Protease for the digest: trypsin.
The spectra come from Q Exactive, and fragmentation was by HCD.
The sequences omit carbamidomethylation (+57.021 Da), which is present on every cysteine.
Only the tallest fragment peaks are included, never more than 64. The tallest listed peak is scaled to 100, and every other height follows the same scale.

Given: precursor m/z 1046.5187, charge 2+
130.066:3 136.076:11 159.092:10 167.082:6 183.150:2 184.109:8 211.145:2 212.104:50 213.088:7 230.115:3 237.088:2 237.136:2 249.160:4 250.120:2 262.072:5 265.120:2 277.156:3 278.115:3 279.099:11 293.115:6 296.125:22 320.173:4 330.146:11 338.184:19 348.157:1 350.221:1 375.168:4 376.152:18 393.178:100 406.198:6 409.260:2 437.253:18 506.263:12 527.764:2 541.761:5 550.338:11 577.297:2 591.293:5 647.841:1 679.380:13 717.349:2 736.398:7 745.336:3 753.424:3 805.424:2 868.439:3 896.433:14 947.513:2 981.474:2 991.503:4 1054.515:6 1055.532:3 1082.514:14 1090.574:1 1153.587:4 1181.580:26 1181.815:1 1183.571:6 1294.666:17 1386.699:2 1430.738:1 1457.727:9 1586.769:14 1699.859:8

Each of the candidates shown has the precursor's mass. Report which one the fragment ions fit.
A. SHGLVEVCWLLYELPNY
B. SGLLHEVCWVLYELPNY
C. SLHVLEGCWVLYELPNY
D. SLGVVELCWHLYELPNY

C, i.e. SLHVLEGCWVLYELPNY. Per candidate, the matched b and y ions number 10 for A, 14 for B, 18 for C and 10 for D.

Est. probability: 0.99
Assigned peaks:
- y2, 296.125
- y3, 393.178
- y4, 506.263
- b3, 338.184
- b4, 437.253
- b5, 550.338
- b6, 679.380
- b7, 736.398
- b8, 896.433
- b9, 1082.514
- b9++, 541.761
- b10, 1181.580
- b10++, 591.293
- b11, 1294.666
- b11++, 647.841
- b12, 1457.727
- b13, 1586.769
- b14, 1699.859
- y2-H2O, 278.115
- y2-NH3, 279.099
- y3-H2O, 375.168
- y3-NH3, 376.152
- b3-H2O, 320.173
- a4, 409.260
- a8, 868.439
- a9, 1054.515
- a10, 1153.587
- internal LP-CO, 183.150
- internal PN-CO, 184.109
- internal LP, 211.145
- internal PN, 212.104
- internal HV, 237.136
- internal LY-CO, 249.160
- internal YE-CO, 265.120
- internal LY, 277.156
- internal YE, 293.115
- internal LHV, 350.221
- internal LYE, 406.198
- immonium Y, 136.076
- immonium W, 159.092